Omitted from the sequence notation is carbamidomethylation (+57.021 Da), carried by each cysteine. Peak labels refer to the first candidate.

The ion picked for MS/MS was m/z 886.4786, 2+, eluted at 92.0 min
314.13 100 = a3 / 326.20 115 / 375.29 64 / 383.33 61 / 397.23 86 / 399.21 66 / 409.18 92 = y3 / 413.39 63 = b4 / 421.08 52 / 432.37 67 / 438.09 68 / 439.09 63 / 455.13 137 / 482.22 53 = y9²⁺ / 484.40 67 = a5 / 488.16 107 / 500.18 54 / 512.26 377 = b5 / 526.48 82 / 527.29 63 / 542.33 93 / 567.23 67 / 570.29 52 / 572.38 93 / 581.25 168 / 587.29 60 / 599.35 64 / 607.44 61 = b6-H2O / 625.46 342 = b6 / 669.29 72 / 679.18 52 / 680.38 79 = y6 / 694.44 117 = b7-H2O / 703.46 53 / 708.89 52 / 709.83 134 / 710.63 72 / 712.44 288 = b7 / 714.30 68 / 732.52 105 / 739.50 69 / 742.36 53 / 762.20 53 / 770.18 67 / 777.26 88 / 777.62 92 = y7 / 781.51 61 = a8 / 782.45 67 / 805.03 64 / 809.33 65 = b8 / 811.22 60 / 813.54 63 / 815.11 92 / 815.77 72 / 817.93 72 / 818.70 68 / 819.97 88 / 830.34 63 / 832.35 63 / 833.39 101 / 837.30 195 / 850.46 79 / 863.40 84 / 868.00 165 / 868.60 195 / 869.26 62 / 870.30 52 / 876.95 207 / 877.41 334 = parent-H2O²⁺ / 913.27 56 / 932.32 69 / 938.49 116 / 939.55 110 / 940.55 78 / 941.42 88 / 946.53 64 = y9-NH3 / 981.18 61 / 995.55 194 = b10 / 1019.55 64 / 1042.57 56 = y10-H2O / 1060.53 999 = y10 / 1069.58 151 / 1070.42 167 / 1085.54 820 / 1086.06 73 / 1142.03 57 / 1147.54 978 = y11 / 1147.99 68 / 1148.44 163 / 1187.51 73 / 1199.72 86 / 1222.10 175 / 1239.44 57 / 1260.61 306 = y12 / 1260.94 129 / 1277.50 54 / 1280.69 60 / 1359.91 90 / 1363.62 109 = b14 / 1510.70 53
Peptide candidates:
  VEIAVISPDAPTGIAYR (very strong, 99%)
Mods: none
Calculated mass: 1770.9516 Da
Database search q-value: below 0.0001
Organism: Prymnesium parvum
Measured neutral mass: 1770.943 Da
Residues whose order the peaks leave open: V1-A4, D9-A10, T12-I14, A15-R17

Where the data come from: Material from Prymnesium parvum was analysed. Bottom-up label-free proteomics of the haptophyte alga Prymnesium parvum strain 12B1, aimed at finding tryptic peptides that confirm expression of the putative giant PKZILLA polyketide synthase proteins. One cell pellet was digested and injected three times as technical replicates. Experimental condition: strain: 12B1; material: lyophilized cell pellet; extract: tryptic peptides (urea/SDS lysate). enzyme=trypsin. Fragmentation by CID; spectra measured on Orbitrap Fusion. Fragment masses are of low resolution, good to about 0.5 m/z.